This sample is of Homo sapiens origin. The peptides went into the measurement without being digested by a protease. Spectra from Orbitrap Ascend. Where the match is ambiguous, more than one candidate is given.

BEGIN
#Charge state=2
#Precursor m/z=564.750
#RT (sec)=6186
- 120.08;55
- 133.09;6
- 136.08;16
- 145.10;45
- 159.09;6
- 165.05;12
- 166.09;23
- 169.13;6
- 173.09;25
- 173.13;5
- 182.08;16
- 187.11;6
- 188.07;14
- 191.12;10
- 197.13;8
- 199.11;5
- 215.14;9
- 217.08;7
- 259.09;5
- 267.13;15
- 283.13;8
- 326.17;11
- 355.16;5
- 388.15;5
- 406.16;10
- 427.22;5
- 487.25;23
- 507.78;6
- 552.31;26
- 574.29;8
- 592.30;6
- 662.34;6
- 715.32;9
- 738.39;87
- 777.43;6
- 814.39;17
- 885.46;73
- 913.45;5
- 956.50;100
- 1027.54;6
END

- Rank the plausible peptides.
  EEFMPVETF
Certainty: 0.99
Runners-up: none

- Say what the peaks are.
  120.08 is F immonium | 166.09 is y1 | 259.09 is b2 | 267.13 is y2 | 388.15 is b3-18 | 406.16 is b3 | 574.29 is y5-18 | 592.30 is y5 | 715.32 is b6-18
Looks chimeric with: TAAFWTRLY, 2+, precursor 564.80. Ions: 173.09 is b2 | 182.08 is y1 | 552.31 is y4 | 738.39 is y5 | 885.46 is y6 | 956.50 is y7 | 1027.54 is y8